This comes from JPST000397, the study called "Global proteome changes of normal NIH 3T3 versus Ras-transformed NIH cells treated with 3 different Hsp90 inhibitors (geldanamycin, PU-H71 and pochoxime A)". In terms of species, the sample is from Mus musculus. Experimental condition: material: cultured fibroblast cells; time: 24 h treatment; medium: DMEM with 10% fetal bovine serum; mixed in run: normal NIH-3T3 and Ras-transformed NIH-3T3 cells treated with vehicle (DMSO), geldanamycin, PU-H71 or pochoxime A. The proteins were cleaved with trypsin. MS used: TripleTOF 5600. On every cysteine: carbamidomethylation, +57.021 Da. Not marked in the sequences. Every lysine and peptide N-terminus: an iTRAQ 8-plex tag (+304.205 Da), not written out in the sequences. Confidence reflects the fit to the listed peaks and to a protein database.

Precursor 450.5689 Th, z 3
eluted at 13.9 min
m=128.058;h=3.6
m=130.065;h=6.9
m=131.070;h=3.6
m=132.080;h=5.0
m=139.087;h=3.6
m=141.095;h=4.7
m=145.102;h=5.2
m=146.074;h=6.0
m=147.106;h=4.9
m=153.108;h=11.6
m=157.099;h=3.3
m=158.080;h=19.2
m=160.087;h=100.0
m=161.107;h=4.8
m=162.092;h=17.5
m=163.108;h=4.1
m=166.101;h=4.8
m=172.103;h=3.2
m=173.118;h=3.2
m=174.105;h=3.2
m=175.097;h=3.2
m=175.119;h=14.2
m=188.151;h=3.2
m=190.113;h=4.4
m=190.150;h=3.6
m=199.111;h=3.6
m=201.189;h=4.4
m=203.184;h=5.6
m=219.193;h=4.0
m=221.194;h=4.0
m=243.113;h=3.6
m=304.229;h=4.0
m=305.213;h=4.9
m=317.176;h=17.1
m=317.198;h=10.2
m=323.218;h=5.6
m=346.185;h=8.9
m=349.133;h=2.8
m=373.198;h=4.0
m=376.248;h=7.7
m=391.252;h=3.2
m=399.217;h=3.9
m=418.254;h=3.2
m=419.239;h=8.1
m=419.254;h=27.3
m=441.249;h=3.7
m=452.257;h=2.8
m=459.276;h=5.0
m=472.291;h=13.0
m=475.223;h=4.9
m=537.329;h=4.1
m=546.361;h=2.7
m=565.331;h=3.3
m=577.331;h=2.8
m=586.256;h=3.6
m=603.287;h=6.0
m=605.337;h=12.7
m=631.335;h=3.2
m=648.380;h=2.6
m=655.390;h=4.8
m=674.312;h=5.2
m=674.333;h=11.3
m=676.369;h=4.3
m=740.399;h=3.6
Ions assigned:
- 175.119: y1
- 305.213: cleaved tag
- 346.185: y3
- 419.254: b1
- 475.223: y4
- 577.331: a2
- 586.256: y5-17
- 603.287: y5
- 605.337: b2
- 648.380: a3
- 674.312: y6
- 676.369: b3
Assignment: NWAAQEGNR (confidence 99%)
Calculated mass: 1348.6791 Da; Precursor mass error: +4.3 ppm; Bond coverage: 7 of 8; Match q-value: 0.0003; Organism: Mus musculus; Measured neutral mass: 1348.685 Da; Order taken from the database: G7-N8